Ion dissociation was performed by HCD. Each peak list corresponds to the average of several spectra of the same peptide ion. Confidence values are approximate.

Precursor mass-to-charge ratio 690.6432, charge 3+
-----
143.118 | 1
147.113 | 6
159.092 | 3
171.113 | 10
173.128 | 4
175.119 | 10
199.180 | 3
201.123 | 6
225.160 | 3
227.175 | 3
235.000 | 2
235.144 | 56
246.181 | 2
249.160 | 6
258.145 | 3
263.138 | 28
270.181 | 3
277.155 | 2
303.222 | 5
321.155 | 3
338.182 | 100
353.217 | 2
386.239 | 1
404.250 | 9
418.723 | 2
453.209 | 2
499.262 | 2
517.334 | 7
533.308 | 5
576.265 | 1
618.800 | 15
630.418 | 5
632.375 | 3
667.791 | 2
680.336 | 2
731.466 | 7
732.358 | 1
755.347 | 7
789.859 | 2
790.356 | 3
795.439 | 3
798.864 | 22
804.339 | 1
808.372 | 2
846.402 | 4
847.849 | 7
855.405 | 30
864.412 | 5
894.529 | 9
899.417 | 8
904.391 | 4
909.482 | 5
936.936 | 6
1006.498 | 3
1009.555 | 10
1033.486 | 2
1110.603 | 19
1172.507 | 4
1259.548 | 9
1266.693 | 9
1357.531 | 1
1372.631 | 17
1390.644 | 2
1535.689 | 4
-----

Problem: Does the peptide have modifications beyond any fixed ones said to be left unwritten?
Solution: Yes, report phosphorylation on T10.

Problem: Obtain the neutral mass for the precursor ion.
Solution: 2068.908 Da; that is (m/z − 1.00728) times 3.

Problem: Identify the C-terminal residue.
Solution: Residue: arginine (R).

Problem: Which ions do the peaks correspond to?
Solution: [(175.119, "y1"), (338.182, "y2"), (453.209, "y3"), (680.336, "y5"), (418.723, "y6^2"), (667.791, "y9^2"), (804.339, "y12^2"), (847.849, "y13^2"), (904.391, "y14^2"), (263.138, "b2"), (321.155, "y2-NH3"), (618.800, "y9-H3PO4^2"), (755.347, "y12-H3PO4^2"), (798.864, "y13-H3PO4^2"), (855.405, "y14-H3PO4^2"), (936.936, "y15-H3PO4^2"), (899.417, "b15-H3PO4^2"), (235.144, "a2"), (173.128, "internal-LS-CO"), (201.123, "internal-LS"), (249.160, "internal-YL-CO"), (277.155, "internal-YL"), (499.262, "internal-RNID"), (159.092, "W immonium")]

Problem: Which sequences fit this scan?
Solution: {"VYLSSADWMT(+79.97)RNIDYR": "confident"}

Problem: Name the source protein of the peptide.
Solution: Polyphosphate kinase (ppk, P0A7B1), residues 606 to 621.